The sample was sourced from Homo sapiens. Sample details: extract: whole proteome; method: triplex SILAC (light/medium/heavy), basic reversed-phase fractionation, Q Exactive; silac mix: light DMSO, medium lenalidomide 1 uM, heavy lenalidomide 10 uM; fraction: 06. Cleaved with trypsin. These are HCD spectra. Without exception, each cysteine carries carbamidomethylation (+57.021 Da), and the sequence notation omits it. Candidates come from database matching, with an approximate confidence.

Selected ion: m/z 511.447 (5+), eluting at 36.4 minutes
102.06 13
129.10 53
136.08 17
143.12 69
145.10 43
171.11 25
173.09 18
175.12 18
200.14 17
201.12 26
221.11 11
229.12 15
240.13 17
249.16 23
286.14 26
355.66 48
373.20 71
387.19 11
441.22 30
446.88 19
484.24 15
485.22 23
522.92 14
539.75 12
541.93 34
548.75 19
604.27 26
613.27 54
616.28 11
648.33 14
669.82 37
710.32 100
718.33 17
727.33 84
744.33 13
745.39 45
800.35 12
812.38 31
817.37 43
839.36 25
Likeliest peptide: TAKEGESNLGLDLEEKEPGDHER
Chance of being right: 99%
Modifications: none; Calculated monoisotopic mass: 2552.1991 Da; Intensity explained: 77%; Cleavages seen: 13 of 22; Protein's organism: Homo sapiens
Labelled peaks: 710.32 (y6), 727.33 (y12^2), 143.12 (int. LG-CO), 613.27 (y5), 355.66 (y6^2), 817.37 (b8), 145.10 (a2), 669.82 (y11^2), 541.93 (y14^3), 812.38 (y14^2), 441.22 (y3), 201.12 (int. LD-CO), 604.27 (y10-H2O^2), 286.14 (int. GLD), 171.11 (int. LG), 839.36 (y7), 485.22 (y12^3), 446.88 (y11^3), 548.75 (y9^2), 173.09 (b2), 175.12 (y1), 200.14 (int. AK), 718.33 (y12-H2O^2), 484.24 (y8^2), 229.12 (int. LD), 522.92 (y13^3), 102.06 (imm(E)), 539.75 (y9-H2O^2), 221.11 (y3^2), 387.19 (int. EEK)